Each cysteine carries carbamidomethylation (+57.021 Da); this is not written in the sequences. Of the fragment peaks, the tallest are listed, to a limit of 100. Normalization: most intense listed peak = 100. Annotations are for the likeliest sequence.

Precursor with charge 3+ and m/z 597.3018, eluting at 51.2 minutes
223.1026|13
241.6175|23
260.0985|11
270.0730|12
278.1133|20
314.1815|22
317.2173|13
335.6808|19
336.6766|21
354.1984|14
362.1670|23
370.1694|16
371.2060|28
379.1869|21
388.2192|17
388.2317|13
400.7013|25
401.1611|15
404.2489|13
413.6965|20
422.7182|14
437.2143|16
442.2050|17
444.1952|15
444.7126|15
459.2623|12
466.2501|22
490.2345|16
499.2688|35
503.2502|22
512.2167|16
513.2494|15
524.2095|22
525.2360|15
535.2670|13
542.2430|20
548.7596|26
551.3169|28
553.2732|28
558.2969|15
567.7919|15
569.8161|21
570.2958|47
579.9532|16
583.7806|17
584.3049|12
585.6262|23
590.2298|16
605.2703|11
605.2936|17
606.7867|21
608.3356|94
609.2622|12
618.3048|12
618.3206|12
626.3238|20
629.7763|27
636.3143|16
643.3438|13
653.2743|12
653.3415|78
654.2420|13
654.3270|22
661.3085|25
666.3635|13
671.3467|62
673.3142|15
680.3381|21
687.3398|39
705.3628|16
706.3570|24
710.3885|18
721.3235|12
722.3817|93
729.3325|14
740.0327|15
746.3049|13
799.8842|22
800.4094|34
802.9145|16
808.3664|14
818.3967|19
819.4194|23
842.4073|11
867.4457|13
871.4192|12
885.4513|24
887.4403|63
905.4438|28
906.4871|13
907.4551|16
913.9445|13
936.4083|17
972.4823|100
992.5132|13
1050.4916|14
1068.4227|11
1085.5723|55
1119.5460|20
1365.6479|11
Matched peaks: y3 +GIK (317.2173), y4 +S (404.2489), y5 +F (551.3169), y6 +G (608.3356), y7 +N (722.3817), y8 +Y (885.4513), y9 +S (972.4823), y10 +F (1119.5460), b3 +KNQ (371.2060), b4 +Q (499.2688), b5 +A (570.2958), b6 +T (671.3467), b8 +FS (905.4438), y7-NH3 (705.3628), y8-H2O (867.4457), b4-NH3++ (241.6175), b5-NH3 (553.2732), b6-H2O (653.3415), b6-NH3 (654.3270), b7-H2O (800.4094), b7-H2O++ (400.7013), b8-H2O (887.4403), b8-NH3++ (444.7126), b9-H2O (1050.4916), int. YN (278.1133), int. NQQA (442.2050), int. FSYN (512.2167)
Sequences that fit:
#1 KNQQATFSYNGFSGIK, probability 99%
Mods: none; Formula: C80H120N22O25; Calculated mass: 1788.8795 Da; Mass error: +2.3 ppm; Bonds covered: 11 of 15; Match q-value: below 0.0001; Source protein: TonB-linked outer membrane protein, SusC/RagA family (SAMN05444388_11739, A0A1M5VFT2); Residues: 239-254; Residues whose order the peaks leave open: K1-Q3, G14-K16

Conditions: The origin of the sample is Flavobacterium johnsoniae. Sample details: medium: CYE medium. Digestion enzyme: trypsin. Measurements were performed with timsTOF Pro as the instrument.